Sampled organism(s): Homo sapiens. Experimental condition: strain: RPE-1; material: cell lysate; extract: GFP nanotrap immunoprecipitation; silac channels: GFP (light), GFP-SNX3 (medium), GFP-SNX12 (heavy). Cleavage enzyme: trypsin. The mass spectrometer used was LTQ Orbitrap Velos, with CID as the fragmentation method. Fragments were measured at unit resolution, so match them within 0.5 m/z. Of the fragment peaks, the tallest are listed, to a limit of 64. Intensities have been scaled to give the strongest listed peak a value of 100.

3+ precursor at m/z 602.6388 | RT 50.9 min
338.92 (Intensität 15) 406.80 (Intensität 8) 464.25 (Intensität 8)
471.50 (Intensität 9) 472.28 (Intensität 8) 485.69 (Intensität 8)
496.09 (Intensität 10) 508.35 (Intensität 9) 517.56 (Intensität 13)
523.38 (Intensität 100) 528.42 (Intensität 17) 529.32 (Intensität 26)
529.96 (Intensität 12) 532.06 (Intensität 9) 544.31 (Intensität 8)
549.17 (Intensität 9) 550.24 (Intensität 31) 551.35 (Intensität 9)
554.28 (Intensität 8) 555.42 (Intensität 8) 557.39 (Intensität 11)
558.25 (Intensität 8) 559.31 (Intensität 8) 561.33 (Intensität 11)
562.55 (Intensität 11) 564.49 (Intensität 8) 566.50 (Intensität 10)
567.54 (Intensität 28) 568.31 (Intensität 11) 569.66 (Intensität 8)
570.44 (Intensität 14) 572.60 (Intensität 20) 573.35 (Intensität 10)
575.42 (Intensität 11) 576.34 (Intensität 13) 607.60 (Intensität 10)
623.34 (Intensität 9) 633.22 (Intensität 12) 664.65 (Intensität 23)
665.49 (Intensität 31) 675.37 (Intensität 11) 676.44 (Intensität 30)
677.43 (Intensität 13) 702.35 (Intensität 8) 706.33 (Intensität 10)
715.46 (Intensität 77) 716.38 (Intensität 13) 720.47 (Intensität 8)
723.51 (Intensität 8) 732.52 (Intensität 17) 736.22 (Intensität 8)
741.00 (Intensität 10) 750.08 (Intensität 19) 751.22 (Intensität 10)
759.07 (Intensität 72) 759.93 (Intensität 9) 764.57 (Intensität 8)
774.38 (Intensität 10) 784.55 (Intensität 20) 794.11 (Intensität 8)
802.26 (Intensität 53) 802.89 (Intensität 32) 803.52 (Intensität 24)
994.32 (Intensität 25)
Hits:
1) DSSSTDSANEK(+8.01)PALIPR(+10.01) [very high]
Chemical formula: C61[13C]12H122N16[15N]6O30; Theoretical neutral mass: 1804.8922 Da; Matched intensity: 32%; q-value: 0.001; Measured neutral mass: 1804.895 Da; Order taken from the database: D1-S2, T5-D6, S7-A8, P12-A13, L14-R17
Peak labels: 508.35 is y4, 676.44 is y6, 338.92 is y6++, 406.80 is y7++, 471.50 is y8++, 528.42 is y9++, 607.60 is y11++, 715.46 is y13++, 759.07 is y14++, 802.26 is y15++, 994.32 is b10, 561.33 is y5-H2O, 677.43 is y6 iso1